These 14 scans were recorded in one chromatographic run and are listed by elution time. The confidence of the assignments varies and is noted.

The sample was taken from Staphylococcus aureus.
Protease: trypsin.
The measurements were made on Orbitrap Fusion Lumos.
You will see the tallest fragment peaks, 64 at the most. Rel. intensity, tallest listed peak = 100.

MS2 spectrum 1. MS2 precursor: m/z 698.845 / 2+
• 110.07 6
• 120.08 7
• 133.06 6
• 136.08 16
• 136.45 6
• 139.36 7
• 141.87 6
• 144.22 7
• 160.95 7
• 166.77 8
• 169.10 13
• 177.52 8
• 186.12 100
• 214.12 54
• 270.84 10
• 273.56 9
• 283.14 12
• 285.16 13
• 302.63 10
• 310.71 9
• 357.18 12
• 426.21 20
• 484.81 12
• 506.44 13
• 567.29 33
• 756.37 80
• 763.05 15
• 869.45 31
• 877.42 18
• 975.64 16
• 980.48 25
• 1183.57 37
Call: NVADQIGATTHVGN [90%]
Monoisotopic mass: 1395.6743 Da
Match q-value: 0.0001
Taxon: Staphylococcus aureus
Assignments: y1 133.06, y4 426.21, y8 756.37, y9 869.45, y12 1183.57, b2 214.12, b3 285.16, y10-NH3 980.48, a2 186.12, internal DQI 357.18, imm H 110.07

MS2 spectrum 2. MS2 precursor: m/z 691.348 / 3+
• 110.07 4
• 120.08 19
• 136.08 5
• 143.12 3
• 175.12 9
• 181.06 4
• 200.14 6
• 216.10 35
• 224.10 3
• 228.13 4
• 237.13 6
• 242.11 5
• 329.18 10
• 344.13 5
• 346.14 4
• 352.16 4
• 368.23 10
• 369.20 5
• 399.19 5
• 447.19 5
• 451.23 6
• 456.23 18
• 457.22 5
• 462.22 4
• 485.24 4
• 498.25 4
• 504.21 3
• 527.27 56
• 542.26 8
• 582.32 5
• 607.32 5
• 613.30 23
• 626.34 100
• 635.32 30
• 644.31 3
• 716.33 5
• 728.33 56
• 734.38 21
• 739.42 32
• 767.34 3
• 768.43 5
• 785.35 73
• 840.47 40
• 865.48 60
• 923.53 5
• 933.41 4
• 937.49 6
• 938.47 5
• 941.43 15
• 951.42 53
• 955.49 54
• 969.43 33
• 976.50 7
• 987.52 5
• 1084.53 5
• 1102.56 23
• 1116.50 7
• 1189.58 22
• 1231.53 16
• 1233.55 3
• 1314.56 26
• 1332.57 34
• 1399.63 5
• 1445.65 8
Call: SQIYSTAVDNQPSVDVHVL [80%]; or none of these [20%]
Assignments: y3 368.23, y5 582.32, y7 768.43, y8 865.48, b2 216.10, b3 329.18, imm H 110.07, imm Y 136.08

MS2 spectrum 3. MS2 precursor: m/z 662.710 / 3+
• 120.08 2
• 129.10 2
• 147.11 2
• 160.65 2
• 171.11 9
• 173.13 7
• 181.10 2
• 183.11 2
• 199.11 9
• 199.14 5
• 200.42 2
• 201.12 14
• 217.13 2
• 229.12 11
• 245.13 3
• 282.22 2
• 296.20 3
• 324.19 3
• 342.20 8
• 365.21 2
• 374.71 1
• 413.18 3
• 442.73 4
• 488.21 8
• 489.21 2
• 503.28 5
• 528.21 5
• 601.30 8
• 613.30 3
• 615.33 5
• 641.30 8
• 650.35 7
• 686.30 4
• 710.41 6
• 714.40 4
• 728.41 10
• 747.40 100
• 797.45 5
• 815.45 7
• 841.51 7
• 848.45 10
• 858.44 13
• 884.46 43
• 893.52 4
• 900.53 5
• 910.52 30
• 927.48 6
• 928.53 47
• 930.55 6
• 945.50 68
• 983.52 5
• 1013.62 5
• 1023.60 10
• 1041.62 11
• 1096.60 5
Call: ISLSIK[Butyryl]DTLPTPFENIK [60%]; or none of these [40%]
Assignments: y1 147.11, y4 503.28, y5 650.35, y6 747.40, y7 848.45, y8 945.50, y15++ 893.52, b2 201.12, b8 928.53, b9 1041.62, y1-H2O 129.10, y8-H2O 927.48, b2-H2O 183.11, b3-H2O 296.20, b8-H2O 910.52, b9-H2O 1023.60, a2 173.13, a9 1013.62, internal PT-CO 171.11, internal PT-H2O 181.10, internal PT 199.11, internal PF-CO 217.13, internal PF 245.13, internal PFEN 488.21, internal PFENI 601.30, imm F 120.08

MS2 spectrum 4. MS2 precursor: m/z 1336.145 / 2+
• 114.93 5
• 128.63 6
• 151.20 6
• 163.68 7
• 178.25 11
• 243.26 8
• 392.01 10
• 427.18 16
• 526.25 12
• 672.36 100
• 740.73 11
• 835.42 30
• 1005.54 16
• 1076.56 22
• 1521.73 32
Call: AIYDGTDAVMLSGETAAGLYPEEAVK [60%]; or none of these [40%]
Assignments: y6 672.36, y7 835.42, y10 1076.56, y15 1521.73, internal PEEA 427.18, internal PEEAV 526.25

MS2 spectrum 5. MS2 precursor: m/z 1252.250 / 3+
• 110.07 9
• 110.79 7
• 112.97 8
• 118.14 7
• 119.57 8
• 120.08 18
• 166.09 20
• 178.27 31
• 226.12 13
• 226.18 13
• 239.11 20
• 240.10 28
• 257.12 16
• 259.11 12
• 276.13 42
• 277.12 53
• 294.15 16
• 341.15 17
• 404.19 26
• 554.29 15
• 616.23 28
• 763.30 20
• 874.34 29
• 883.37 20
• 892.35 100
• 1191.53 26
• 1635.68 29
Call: EEHGYFEPQQFENPANPEVHELTTGPELLQQF [60%]; or none of these [40%]
Assignments: y1 166.09, y2 294.15, b5 616.23, b6 763.30, b7 892.35, b13 1635.68, y2-H2O 276.13, y2-NH3 277.12, y3-H2O 404.19, b7-H2O 874.34, internal PQ 226.12, internal QQ 257.12, internal ENP 341.15, imm H 110.07, imm F 120.08

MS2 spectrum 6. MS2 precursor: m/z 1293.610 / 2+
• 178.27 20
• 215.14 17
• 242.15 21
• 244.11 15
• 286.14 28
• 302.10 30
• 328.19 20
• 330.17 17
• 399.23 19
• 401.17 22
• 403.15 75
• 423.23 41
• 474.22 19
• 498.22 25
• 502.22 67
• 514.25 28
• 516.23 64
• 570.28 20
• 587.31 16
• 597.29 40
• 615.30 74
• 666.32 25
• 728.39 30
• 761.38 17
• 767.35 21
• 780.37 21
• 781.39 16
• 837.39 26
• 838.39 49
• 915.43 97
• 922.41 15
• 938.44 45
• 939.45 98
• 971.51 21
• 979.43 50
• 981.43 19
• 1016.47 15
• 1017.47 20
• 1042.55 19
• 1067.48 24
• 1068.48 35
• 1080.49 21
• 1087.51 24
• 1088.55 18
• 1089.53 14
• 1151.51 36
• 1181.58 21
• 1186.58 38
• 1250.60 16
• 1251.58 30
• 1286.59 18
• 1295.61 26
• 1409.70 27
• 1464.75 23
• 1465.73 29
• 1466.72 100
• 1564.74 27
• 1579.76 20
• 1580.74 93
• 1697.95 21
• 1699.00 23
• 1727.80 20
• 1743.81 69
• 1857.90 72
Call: IQQGWFDFDVVVATPDMM[Oxidation]GEVGK as its M+1 isotope [50%]; or IQQGWFDFDVVVATPDM[Oxidation]MGEVGK as its M+1 isotope [35%]; or none of these [15%]
The site of the modification is ambiguous.
Taxon: Staphylococcus aureus
Assignments, taking the likeliest candidate: y7 767.35, y9 979.43, y10 1080.49, y11 1151.51, y12 1250.60, b2 242.15, y9-CH4SO 915.43, y10-CH4SO 1016.47, y11-CH4SO 1087.51, y12-CH4SO 1186.58, y13-H2O++ 666.32

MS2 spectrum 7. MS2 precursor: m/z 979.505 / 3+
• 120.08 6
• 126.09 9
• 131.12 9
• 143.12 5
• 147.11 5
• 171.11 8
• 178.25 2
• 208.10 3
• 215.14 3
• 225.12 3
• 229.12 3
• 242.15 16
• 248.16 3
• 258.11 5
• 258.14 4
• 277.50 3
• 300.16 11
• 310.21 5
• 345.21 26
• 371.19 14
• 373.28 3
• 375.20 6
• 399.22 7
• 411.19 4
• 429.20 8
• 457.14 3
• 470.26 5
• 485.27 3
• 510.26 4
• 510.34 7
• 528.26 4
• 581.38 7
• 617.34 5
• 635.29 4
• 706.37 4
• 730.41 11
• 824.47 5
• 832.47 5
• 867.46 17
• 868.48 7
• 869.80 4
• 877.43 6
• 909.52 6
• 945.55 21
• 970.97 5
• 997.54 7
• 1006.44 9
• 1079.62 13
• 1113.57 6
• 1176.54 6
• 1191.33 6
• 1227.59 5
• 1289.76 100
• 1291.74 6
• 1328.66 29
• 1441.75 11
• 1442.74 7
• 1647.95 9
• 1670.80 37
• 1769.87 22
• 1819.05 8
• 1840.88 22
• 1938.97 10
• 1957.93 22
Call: IQEVEGLEVVAVNDLTDDDM[Carbamidomethyl]LAHLLK [40%]; or IQEVEGLEVVAVNDLTDDD[Carbamidomethyl]MLAHLLK [30%]; or none of these [30%]
The site of the modification is ambiguous.
Assignments, taking the likeliest candidate: y1 147.11, y3 373.28, y4 510.34, y5 581.38, y10 1227.59, y11 1328.66, y14 1670.80, y15 1769.87, b2 242.15, b3 371.19, b4 470.26, b2-NH3 225.12, internal EGL 300.16, internal VEGL 399.22, internal EGLE 429.20

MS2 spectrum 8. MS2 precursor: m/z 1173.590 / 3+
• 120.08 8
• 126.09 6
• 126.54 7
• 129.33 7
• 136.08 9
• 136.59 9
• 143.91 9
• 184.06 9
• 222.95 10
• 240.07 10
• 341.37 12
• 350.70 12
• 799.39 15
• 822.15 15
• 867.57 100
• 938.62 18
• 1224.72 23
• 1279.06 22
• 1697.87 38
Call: EQIEDAIQGADMVFVTSGMGGGTGTGAAPVVAK[Acetyl]IAK [30%]; or EQIEDAIQGADMVFVTSGMGGGTGTGAAPVVAKIAK[Acetyl] [5%]; or none of these [65%]
The site of the modification is ambiguous.
Assignments, taking the likeliest candidate: y8 867.57, y9 938.62, y13 1224.72, b7 799.39, imm F 120.08, imm K(ac)-NH3 126.09

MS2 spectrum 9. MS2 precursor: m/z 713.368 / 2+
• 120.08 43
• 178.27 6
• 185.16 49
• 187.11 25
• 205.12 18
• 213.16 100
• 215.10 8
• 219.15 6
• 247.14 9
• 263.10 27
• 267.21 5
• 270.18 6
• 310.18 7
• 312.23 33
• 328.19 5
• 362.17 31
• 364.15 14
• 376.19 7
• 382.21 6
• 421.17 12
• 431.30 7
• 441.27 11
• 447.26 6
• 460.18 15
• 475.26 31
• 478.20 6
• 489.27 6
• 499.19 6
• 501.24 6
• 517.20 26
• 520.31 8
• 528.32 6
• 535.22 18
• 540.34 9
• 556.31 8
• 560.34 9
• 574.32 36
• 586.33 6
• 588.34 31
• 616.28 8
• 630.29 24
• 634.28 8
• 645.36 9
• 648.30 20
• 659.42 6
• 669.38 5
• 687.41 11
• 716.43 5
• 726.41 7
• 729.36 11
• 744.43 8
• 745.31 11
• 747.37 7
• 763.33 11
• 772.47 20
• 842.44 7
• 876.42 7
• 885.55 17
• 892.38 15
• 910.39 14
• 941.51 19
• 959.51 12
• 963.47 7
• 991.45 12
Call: VLVFDLGGGTFDVS [99%]
Monoisotopic mass: 1424.7187 Da
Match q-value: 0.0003
Taxon: Staphylococcus aureus
Assignments: y2 205.12, b2 213.16, b3 312.23, b5 574.32, b6 687.41, b7 744.43, b10 959.51, y2-H2O 187.11, b5-H2O 556.31, b7-H2O 726.41, b10-H2O 941.51, a2 185.16, a7 716.43, internal VFD 362.17, internal TFD 364.15, internal FDL 376.19, internal GTFD 421.17, internal LVFD 475.26, imm F 120.08

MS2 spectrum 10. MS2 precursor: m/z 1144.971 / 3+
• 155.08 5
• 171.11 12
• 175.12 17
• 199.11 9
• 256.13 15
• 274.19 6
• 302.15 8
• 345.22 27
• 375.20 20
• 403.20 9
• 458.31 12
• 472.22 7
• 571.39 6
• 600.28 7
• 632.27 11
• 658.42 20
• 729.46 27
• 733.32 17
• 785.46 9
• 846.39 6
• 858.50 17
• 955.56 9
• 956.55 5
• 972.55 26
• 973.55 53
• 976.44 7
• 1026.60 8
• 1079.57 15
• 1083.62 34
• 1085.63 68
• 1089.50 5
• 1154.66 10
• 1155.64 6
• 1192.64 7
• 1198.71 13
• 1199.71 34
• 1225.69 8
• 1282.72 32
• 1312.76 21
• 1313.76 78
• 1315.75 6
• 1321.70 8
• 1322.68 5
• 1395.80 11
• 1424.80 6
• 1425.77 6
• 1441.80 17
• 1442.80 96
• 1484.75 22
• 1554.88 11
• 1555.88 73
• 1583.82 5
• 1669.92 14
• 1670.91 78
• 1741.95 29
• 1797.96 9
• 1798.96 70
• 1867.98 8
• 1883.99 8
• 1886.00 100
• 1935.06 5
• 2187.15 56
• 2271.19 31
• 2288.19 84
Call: GLDSLLSIVQM[Oxidation]PGGIPVATTAIGAAGAK[Acetyl]NAGILAAR [15%]; or GIDSLLSIVQM[Oxidation]PGGIPVATTAIGAAGAK[Acetyl]NAGILAAR [15%]; or none of these [70%]
The sequence fits with Ile and with Leu.
Assignments, taking the likeliest candidate: y1 175.12, y8 785.46, y9 955.56, y11 1083.62, y12 1154.66, y13 1225.69, y14 1282.72, y15 1395.80, b2 171.11

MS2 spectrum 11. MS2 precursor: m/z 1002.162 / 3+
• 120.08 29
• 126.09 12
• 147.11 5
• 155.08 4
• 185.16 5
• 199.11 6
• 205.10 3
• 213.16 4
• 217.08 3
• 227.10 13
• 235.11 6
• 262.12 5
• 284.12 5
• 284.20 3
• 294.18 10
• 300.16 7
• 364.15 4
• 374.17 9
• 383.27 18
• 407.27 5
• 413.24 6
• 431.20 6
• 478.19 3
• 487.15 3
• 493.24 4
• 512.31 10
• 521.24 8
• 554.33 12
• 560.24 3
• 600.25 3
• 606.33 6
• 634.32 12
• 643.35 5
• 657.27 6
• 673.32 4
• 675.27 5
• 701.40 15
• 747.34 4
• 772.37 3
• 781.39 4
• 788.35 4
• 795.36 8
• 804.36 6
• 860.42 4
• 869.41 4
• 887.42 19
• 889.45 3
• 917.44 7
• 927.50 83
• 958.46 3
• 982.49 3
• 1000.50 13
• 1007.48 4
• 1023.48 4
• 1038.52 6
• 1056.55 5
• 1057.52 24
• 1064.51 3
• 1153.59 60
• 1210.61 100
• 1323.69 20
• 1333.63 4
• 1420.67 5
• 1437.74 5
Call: VLK[Acetyl]EMEDLGFTDFNLGPEPEFFLFK [80%]; or [Acetyl]-VLKEMEDLGFTDFNLGPEPEFFLFK [5%]
The site of the modification is ambiguous.
Assignments, taking the likeliest candidate: y1 147.11, y2 294.18, y3 407.27, y4 554.33, y5 701.40, y7 927.50, y8 1056.55, y9 1153.59, y10 1210.61, y11 1323.69, y12 1437.74, b2 213.16, b3 383.27, b4 512.31, b5 643.35, b7 887.42, b8 1000.50, b9 1057.52, b12 1420.67, b7-H2O 869.41, b8-H2O 982.49, b16-H2O++ 917.44, a2 185.16, internal GP 155.08, internal PE-CO 199.11, internal GF 205.10, internal TD 217.08, internal PE 227.10, internal FN 262.12, internal GPE 284.12, internal LK[Acetyl] 284.20, internal K[Acetyl]E 300.16, internal FTD 364.15, internal PEF 374.17, internal LK[Acetyl]E 413.24, internal K[Acetyl]EM 431.20, internal TDFN 478.19, internal PEFF 521.24, internal K[Acetyl]EME 560.24, internal PEFFL 634.32, internal PEPEFF 747.34, internal PEFFLF 781.39, imm F 120.08, imm K(ac)-NH3 126.09

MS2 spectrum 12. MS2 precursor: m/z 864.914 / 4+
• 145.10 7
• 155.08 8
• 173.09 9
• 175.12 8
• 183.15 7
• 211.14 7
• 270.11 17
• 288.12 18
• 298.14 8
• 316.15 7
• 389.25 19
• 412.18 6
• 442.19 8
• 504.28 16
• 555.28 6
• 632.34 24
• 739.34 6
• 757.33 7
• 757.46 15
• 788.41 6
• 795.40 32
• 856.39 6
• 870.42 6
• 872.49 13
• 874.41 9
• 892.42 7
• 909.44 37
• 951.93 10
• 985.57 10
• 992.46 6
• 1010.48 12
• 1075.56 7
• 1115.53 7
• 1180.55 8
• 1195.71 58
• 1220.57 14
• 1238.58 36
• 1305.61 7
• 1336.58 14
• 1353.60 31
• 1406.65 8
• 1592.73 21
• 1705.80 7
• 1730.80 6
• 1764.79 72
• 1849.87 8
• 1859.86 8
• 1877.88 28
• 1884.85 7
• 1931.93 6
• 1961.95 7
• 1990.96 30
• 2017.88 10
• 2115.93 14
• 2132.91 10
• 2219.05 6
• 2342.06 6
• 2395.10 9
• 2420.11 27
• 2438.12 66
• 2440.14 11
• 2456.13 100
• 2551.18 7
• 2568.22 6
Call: ATDATIDSLLPLLDDGDILIDGGNTNYQDTIR with a calcium ion in place of two protons (+37.947 Da) (unlocalised) [90%]
Taxon: Staphylococcus aureus
Assignments: y1 175.12, y3 389.25, y4 504.28, y5 632.34, y6 795.40, y7 909.44, y8 1010.48, y11 1238.58, y12 1353.60, y17++ 951.93, y18 2017.88, y19 2132.91, y22 2456.13, b2 173.09, b3 288.12, b17 1764.79, b18 1877.88, b19 1990.96, b21 2219.05, y7-NH3 892.42, y11-H2O 1220.57, y12-NH3 1336.58, y17-H2O 1884.85, y21-NH3 2342.06, y22-H2O 2438.12, y23-H2O 2551.18, b2-H2O 155.08, b3-H2O 270.11, b5-H2O 442.19, b6-H2O 555.28, b9-H2O 870.42, b18-H2O 1859.86, a2 145.10, a18 1849.87, internal LP-CO 183.15, internal LP 211.14, internal IDS-H2O 298.14, internal IDS 316.15

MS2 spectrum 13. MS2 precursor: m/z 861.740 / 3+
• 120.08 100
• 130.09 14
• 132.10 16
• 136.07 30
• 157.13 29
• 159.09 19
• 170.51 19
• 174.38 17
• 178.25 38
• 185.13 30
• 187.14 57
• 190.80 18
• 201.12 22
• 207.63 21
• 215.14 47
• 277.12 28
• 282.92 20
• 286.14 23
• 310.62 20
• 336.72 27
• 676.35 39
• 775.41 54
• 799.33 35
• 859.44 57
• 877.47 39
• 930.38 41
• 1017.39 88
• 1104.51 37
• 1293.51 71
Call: ALTDVTTQFVTIFESMDNEYMK [60%]; or none of these [40%]
Assignments: y6 799.33, y7 930.38, y8 1017.39, y10 1293.51, b2 185.13, y1-NH3 130.09, y4-NH3++ 277.12, a2 157.13, internal LT-CO 187.14, internal VT 201.12, internal LT 215.14, imm F 120.08, imm Y 136.07

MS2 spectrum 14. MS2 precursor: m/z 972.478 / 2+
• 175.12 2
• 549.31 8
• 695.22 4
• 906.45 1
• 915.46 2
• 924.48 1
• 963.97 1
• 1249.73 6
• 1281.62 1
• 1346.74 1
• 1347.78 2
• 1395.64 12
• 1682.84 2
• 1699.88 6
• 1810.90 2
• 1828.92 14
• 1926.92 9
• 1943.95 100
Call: DEQGQDVLLFIDNIFR and a sodium ion in place of a proton (+21.982 Da), position not fixed by the fragments [40%]; or none of these [60%]
Assignments: y1 175.12, y4 549.31, y7 924.48, y10 1249.73, y14 1699.88, y15 1828.92, b6 695.22, b12 1395.64, y14-NH3 1682.84, y15-H2O 1810.90, y15-NH3++ 906.45, precursor-NH3++ 963.97, precursor 1943.95